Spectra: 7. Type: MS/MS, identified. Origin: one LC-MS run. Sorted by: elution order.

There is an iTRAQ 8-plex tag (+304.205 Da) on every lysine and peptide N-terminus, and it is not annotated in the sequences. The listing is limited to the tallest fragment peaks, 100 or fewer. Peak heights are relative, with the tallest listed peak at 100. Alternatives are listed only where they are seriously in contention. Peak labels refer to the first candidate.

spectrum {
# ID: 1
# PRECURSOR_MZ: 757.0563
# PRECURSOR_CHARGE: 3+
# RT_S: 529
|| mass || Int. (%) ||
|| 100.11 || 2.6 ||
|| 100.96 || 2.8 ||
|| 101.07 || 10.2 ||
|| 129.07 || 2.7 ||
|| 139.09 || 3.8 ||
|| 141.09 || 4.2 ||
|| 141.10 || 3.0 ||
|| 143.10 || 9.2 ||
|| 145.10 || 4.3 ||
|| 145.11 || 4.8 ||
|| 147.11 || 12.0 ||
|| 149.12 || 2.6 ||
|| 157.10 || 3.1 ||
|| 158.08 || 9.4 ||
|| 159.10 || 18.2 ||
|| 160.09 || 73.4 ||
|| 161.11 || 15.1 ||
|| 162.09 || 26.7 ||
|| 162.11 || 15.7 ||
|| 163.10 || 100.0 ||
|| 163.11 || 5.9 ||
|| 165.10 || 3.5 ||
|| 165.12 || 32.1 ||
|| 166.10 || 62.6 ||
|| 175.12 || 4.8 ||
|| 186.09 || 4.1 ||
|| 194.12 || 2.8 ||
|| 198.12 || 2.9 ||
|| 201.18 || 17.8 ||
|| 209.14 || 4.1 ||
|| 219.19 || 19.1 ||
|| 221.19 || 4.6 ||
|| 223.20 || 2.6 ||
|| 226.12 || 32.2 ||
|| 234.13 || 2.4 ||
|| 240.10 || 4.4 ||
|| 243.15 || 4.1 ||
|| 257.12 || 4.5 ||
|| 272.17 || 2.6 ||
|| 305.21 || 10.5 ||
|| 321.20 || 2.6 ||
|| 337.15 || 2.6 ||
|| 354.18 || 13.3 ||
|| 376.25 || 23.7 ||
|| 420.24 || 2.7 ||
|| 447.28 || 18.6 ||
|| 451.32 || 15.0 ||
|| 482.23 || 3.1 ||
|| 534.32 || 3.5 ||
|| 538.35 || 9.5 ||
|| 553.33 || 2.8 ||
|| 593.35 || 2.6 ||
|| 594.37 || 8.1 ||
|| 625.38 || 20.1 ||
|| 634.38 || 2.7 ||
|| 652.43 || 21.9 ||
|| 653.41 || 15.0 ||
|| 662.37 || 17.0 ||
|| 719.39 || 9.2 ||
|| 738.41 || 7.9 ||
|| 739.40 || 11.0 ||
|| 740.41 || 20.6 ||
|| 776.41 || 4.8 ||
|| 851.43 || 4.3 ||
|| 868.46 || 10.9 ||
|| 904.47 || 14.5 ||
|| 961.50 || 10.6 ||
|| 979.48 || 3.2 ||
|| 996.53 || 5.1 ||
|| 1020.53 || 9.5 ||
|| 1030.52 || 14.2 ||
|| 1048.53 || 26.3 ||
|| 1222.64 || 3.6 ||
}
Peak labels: 451.32 y1; 538.35 y2; 625.38 y3; 740.41 y4; 868.46 y5; 996.53 y6; 376.25 b1; 447.28 b2; 534.32 b3; 662.37 b4; 719.39 b5; 776.41 b6; 904.47 b7; 961.50 b8; 1048.53 b9; 851.43 y5-17; 979.48 y6-17; 1030.52 b9-18; 634.38 a4; 1020.53 a9; 354.18 internal-PQQ; 482.23 internal-PQQQ; 101.07 Imm-Q; 305.21 intact tag
Candidates, best first:
1) AASQGGQGSPQQQDSSK: high

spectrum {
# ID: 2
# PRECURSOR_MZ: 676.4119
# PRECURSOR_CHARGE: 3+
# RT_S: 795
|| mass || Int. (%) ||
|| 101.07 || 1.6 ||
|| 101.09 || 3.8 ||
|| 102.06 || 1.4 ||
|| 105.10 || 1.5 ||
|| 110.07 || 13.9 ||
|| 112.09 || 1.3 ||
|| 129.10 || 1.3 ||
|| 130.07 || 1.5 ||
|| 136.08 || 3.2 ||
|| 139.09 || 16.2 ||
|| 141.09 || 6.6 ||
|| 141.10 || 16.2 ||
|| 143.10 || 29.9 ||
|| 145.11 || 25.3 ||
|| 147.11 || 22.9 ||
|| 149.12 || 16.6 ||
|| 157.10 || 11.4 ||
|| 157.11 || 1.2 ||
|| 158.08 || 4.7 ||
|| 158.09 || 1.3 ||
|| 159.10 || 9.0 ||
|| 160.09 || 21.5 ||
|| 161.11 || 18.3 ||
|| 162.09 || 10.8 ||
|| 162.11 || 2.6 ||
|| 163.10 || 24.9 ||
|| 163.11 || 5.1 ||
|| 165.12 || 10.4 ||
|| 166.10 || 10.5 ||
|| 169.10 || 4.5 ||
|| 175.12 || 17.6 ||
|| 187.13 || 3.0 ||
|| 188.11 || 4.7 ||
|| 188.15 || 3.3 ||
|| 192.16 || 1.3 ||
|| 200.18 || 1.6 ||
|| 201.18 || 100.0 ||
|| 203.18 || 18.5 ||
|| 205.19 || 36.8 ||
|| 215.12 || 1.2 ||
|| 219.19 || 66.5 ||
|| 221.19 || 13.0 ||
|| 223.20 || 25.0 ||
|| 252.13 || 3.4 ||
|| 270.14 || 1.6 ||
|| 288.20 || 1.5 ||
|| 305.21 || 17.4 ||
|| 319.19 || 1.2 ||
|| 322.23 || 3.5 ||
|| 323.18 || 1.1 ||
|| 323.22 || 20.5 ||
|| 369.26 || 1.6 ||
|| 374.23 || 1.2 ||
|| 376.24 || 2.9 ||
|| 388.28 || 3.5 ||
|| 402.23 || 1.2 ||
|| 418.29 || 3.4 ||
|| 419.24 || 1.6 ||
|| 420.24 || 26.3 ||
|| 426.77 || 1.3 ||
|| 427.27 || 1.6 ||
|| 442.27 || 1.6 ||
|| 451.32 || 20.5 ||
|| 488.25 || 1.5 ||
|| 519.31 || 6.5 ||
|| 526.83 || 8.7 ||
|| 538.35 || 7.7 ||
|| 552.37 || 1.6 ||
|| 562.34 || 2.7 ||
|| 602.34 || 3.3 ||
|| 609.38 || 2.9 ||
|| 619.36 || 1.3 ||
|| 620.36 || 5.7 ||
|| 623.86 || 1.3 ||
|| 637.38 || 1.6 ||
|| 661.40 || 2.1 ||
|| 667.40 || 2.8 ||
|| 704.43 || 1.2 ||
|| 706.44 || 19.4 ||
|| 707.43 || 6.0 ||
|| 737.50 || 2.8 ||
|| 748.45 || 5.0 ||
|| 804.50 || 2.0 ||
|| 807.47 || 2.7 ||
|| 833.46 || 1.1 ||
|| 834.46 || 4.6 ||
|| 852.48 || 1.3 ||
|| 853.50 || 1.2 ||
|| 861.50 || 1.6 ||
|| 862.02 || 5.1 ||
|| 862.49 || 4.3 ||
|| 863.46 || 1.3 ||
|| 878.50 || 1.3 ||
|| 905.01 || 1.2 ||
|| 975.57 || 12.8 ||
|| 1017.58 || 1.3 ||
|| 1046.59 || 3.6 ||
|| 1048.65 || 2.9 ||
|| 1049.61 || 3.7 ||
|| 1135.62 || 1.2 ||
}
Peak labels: 451.32 y1; 538.35 y2; 609.38 y3; 706.44 y4; 975.57 y7; 804.50 y10(2+); 420.24 b1; 519.31 b2; 620.36 b3; 526.83 b4(2+); 661.40 b7(2+); 861.50 y6-17; 602.34 b3-18; 305.21 intact tag
Candidates, best first:
1) DVTKPATPASK: fairly high

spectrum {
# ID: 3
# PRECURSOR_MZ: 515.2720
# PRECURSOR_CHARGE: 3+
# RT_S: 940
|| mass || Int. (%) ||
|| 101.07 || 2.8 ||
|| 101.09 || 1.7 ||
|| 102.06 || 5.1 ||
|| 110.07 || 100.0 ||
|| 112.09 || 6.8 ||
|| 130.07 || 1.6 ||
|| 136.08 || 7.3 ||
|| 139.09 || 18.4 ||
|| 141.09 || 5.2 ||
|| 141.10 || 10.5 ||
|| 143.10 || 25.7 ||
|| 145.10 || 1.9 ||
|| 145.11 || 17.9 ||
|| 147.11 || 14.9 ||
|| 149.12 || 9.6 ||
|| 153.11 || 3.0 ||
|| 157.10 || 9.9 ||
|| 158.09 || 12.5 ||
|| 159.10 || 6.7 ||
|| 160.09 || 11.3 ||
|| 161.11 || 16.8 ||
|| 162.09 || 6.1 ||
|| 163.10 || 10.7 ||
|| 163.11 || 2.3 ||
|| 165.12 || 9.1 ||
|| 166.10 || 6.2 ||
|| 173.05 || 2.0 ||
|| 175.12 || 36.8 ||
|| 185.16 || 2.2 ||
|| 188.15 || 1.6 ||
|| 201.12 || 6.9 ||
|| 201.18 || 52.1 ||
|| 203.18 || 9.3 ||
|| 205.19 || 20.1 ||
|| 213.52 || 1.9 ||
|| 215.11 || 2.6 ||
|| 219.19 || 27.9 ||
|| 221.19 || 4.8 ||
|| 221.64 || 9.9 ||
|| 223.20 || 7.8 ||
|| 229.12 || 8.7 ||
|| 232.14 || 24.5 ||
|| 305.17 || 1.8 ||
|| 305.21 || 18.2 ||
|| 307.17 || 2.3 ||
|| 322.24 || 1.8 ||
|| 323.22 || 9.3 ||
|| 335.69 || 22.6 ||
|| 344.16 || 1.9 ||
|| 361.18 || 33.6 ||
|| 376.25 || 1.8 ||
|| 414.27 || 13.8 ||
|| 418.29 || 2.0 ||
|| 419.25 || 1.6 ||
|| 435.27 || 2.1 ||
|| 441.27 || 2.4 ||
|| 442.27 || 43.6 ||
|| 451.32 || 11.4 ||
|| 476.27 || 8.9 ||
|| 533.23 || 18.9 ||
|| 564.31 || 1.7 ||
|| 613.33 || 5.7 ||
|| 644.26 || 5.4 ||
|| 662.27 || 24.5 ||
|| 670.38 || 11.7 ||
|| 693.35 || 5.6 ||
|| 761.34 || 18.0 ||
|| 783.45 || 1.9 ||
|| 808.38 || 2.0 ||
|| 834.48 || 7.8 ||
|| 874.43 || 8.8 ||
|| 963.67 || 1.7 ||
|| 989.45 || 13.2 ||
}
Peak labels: 175.12 y1; 232.14 y2; 361.18 y3; 533.23 y5; 662.27 y6; 761.34 y7; 874.43 y8; 989.45 y9; 442.27 b1; 221.64 b1(2+); 670.38 b3; 335.69 b3(2+); 158.09 y1-17; 215.11 y2-17; 344.16 y3-17; 644.26 y6-18; 414.27 a1; 173.05 internal-GD; 201.12 internal-ID-28; 229.12 internal-ID; 441.27 internal-IDLV; 102.06 Imm-E; 110.07 Imm-H; 112.09 Imm-R-17
Candidates, best first:
1) HIDLVEGDEGR: high

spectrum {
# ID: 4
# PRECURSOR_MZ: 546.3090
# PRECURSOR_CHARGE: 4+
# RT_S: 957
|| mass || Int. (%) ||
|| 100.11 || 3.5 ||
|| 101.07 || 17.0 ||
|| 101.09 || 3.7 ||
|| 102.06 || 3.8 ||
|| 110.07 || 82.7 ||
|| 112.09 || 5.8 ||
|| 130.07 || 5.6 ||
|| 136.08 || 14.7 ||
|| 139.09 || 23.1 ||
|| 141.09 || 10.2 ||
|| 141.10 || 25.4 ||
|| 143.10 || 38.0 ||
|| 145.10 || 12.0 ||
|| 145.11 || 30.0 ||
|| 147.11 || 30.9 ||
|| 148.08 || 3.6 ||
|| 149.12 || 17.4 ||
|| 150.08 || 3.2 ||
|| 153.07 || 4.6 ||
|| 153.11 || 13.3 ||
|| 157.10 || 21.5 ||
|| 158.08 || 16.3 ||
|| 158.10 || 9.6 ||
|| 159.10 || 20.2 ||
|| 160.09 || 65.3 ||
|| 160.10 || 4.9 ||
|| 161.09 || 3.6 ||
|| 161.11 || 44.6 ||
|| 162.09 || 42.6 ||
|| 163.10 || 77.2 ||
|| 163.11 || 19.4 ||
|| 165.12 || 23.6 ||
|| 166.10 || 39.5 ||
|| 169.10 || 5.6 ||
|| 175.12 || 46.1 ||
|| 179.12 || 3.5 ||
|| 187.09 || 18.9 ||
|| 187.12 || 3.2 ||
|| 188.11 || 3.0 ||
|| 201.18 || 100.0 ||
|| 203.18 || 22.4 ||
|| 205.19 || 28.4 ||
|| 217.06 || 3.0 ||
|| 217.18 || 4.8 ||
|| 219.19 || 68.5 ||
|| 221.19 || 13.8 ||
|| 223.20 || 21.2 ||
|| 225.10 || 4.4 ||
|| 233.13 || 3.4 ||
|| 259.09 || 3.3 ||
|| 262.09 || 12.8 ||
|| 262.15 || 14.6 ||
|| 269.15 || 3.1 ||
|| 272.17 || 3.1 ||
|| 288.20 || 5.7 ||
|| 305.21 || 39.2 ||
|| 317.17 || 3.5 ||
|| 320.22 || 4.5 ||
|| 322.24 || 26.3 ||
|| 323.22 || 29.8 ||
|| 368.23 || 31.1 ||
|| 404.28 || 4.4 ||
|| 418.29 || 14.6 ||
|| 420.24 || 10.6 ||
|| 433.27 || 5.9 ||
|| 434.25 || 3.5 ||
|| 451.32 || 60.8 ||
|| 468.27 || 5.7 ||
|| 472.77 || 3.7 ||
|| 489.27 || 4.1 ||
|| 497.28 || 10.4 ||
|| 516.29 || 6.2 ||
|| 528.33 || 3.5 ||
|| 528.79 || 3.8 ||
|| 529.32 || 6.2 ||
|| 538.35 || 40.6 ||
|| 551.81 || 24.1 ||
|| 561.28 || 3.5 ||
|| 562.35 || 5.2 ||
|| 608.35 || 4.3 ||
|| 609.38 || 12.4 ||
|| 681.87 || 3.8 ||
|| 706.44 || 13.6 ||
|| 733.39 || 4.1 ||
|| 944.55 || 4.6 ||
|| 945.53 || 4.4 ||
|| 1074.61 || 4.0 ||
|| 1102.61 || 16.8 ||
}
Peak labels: 451.32 y1; 538.35 y2; 609.38 y3; 706.44 y4; 944.55 b6; 472.77 b6(2+); 516.29 b7(2+); 1102.61 b8; 551.81 b8(2+); 608.35 b9(2+); 681.87 b10(2+); 1074.61 a8; 112.09 Imm-R-17; 305.21 intact tag
Candidates, best first:
1) RPISADSAIM(+15.99)NPASK: fairly high

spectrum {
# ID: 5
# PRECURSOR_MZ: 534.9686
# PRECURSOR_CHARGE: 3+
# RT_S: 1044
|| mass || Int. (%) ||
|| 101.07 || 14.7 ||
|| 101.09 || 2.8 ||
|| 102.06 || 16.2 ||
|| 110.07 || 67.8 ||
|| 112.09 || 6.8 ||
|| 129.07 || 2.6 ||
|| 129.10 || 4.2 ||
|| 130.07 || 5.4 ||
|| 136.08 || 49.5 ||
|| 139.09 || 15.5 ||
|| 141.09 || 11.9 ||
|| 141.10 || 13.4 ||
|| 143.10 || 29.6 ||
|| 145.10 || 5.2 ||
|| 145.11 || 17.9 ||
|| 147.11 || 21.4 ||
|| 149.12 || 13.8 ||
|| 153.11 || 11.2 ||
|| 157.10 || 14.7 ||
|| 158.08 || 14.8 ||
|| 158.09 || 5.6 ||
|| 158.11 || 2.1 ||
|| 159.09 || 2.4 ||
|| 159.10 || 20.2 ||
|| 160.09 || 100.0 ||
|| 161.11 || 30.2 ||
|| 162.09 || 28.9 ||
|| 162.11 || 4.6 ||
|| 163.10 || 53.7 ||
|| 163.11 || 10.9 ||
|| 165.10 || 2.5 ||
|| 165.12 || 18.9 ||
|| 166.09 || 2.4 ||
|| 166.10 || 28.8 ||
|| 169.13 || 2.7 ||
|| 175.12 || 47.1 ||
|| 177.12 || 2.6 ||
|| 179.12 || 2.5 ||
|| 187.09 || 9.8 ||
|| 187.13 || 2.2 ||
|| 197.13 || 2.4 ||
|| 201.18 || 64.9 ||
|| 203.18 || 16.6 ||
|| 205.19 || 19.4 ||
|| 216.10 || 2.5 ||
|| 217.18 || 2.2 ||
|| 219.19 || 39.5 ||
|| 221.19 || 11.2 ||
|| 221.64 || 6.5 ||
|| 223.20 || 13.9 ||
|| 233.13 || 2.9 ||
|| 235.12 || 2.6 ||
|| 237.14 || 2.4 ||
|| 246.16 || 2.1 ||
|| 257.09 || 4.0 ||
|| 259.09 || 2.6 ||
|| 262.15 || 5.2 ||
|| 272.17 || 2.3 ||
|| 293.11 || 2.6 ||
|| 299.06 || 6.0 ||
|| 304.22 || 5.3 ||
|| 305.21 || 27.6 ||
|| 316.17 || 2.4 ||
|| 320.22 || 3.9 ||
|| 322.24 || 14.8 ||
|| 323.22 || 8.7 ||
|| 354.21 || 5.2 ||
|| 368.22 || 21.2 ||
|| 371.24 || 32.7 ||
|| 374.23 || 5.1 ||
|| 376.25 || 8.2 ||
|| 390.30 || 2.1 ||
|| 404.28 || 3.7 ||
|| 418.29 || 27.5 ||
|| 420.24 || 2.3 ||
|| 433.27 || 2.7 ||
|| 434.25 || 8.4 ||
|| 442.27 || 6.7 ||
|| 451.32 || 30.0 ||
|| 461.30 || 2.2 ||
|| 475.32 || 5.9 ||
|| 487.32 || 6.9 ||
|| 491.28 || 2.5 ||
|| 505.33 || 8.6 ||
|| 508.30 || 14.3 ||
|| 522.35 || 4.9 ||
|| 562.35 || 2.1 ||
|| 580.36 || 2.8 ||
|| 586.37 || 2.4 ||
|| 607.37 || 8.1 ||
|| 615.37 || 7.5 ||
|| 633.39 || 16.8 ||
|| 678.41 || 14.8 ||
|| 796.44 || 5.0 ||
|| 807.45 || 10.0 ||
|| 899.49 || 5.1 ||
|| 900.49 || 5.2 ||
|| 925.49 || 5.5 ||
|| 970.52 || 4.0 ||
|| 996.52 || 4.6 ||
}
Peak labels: 175.12 y1; 371.24 y3; 508.30 y4; 607.37 y5; 678.41 y6; 807.45 y7; 970.52 y8; 418.29 b1; 505.33 b2; 633.39 b3; 796.44 b4; 925.49 b5; 996.52 b6; 158.09 y1-17; 354.21 y3-17; 491.28 y4-17; 487.32 b2-18; 615.37 b3-18; 390.30 a1; 101.07 Imm-Q; 102.06 Imm-E; 110.07 Imm-H; 112.09 Imm-R-17; 136.08 Imm-Y; 305.21 intact tag
Candidates, best first:
1) ISQYEAVHPVR: high

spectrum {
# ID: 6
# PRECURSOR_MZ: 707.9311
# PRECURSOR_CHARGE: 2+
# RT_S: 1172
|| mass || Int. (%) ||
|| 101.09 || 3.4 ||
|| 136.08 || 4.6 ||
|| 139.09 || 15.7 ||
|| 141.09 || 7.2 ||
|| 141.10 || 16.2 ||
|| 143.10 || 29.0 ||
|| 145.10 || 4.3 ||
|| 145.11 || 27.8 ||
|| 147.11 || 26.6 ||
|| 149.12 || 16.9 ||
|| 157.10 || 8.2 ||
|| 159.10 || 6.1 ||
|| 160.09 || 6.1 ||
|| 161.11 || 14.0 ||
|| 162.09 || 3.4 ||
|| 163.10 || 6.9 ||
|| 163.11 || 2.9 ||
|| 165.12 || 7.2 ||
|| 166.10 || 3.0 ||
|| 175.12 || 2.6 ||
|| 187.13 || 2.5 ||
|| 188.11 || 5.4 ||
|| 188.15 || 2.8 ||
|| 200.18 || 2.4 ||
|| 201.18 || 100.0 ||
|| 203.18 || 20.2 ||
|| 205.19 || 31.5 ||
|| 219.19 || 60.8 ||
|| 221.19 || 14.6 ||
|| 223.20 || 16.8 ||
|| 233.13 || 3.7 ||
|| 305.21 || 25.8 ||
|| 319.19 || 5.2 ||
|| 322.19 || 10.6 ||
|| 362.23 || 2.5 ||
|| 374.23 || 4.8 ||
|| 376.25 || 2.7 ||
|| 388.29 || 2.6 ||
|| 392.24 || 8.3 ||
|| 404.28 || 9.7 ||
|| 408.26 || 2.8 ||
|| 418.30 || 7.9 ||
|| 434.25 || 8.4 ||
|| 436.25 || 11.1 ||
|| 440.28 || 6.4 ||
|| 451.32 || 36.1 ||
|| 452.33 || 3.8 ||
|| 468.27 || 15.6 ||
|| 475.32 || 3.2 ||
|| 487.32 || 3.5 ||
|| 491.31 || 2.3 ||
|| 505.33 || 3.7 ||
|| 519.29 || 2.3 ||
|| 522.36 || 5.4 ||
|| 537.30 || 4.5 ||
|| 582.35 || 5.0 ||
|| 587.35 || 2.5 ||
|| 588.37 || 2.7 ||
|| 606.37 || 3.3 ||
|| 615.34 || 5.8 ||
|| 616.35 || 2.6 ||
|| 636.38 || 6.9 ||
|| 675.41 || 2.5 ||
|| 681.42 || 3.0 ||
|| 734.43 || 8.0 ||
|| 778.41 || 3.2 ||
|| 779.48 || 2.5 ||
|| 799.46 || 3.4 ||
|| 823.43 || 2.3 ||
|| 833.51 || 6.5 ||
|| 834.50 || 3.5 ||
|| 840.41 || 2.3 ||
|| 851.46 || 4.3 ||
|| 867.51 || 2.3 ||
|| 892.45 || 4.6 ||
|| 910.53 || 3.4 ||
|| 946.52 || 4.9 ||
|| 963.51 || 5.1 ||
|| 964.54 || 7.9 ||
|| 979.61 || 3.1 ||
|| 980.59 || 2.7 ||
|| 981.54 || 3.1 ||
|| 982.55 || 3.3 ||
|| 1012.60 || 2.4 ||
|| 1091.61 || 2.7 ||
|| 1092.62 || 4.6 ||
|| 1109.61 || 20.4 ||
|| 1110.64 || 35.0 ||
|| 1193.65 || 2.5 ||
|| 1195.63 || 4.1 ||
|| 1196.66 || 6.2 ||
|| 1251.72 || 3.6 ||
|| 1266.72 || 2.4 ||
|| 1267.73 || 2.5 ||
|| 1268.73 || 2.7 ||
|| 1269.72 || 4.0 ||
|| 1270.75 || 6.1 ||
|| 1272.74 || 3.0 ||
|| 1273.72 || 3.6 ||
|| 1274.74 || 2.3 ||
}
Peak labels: 451.32 y1; 582.35 y2; 681.42 y3; 910.53 y5; 392.24 b1; 505.33 b2; 606.37 b3; 734.43 b4; 833.51 b5; 964.54 b6; 487.32 b2-18; 588.37 b3-18; 946.52 b6-18; 305.21 intact tag
Candidates, best first:
1) SLTQVMK: fairly high

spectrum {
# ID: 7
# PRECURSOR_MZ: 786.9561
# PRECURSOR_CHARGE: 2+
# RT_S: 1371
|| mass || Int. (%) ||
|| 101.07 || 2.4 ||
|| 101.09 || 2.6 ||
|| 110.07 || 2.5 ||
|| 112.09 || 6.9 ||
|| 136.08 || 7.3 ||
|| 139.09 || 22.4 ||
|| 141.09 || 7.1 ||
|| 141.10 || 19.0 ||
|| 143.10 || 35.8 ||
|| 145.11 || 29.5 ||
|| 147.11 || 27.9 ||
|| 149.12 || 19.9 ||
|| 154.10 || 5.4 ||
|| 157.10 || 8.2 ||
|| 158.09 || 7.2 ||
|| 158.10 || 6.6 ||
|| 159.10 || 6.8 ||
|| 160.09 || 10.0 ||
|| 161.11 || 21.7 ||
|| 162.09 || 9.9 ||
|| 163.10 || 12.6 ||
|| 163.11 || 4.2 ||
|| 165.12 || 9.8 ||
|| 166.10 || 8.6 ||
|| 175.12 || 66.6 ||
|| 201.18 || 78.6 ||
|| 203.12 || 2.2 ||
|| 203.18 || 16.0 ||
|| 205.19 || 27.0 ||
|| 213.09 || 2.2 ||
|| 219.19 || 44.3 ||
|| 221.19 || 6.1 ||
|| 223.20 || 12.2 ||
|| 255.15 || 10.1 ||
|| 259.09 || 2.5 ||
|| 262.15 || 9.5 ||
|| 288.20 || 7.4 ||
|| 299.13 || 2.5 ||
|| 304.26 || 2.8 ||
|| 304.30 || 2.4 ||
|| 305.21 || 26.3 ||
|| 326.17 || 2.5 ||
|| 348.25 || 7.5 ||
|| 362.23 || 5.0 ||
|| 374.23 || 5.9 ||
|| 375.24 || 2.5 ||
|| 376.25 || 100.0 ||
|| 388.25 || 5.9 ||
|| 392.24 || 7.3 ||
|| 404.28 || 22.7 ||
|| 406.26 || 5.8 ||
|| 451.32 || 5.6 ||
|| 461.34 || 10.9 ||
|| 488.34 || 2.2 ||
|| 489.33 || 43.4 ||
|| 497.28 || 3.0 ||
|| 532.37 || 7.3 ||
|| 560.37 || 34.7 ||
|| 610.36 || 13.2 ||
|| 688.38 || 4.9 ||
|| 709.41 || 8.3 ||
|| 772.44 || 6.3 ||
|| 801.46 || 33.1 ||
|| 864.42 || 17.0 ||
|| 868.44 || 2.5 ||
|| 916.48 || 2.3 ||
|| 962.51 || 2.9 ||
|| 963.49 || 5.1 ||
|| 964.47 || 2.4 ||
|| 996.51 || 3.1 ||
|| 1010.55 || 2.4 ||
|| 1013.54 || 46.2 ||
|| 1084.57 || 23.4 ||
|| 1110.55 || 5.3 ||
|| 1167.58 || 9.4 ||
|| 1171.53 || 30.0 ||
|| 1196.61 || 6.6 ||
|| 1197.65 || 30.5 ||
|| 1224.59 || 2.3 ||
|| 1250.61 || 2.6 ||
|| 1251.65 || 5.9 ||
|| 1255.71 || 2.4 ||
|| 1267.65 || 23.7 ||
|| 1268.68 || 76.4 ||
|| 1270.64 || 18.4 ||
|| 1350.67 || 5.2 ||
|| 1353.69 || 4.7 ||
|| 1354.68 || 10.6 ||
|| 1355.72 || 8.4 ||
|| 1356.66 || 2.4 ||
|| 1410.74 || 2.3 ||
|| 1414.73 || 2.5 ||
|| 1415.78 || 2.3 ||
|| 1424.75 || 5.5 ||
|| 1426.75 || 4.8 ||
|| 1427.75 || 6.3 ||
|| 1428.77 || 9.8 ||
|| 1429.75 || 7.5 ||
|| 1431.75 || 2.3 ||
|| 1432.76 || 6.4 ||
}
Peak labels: 175.12 y1; 288.20 y2; 688.38 y6; 801.46 y7; 916.48 y8; 1013.54 y9; 1084.57 y10; 1197.65 y11; 376.25 b1; 489.33 b2; 560.37 b3; 772.44 b5; 158.09 y1-17; 996.51 y9-17; 1268.68 b10-17; 348.25 a1; 461.34 a2; 532.37 a3; 326.17 internal-PDL; 101.07 Imm-Q; 112.09 Imm-R-17; 305.21 intact tag
Candidates, best first:
1) ALAPDLAQSNIR: high

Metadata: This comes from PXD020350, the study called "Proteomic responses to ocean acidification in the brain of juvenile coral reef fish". Source organism: Acanthochromis polyacanthus. Sample details: material: whole brain; time: juvenile, 5 weeks old; extract: protein, tryptic peptides, SCX fractionated; mixed channels: control and elevated CO2 (short-term, long-term, inter-generational) for sensitive and tolerant parental phenotypes. Proteins were digested with trypsin. Spectra were acquired on Q Exactive HF.